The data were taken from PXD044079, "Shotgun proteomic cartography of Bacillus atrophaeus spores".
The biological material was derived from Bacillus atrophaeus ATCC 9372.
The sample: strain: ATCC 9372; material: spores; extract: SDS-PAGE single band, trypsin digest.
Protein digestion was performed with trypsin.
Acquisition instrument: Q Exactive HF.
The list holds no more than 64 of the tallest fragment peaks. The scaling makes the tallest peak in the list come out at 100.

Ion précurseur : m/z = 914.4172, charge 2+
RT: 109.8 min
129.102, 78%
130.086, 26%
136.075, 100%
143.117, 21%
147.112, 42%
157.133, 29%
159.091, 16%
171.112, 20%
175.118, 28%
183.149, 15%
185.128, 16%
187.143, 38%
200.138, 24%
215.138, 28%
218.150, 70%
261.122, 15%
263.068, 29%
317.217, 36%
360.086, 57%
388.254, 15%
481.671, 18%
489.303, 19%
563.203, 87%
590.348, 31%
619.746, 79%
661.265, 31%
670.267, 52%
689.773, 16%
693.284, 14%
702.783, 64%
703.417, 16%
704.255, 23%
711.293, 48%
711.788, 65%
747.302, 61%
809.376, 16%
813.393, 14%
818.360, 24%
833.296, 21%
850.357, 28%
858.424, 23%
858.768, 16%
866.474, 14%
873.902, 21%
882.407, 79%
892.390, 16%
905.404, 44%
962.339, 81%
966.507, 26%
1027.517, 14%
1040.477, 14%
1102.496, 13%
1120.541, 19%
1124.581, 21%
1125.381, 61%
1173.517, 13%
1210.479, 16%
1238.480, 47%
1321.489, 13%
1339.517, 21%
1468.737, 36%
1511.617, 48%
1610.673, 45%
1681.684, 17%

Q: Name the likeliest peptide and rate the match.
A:
1. M[Oxidation]DN[Ammonia-loss]GSTVEEYITTAVAK: 0.90

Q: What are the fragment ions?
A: 129.102 -> y1-H2O; 130.086 -> y1-NH3; 136.075 -> imm Y; 147.112 -> y1; 200.138 -> y2-H2O; 218.150 -> y2; 263.068 -> b2; 317.217 -> y3; 360.086 -> b3; 388.254 -> y4; 489.303 -> y5; 590.348 -> y6; 704.255 -> b7; 833.296 -> b8; 905.404 -> parent-H2O²⁺; 962.339 -> b9; 1124.581 -> y10; 1238.480 -> b11; 1339.517 -> b12; 1468.737 -> y14; 1511.617 -> b14; 1610.673 -> b15

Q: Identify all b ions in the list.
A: b2, b3, b7, b8, b9, b11, b12, b14 and b15.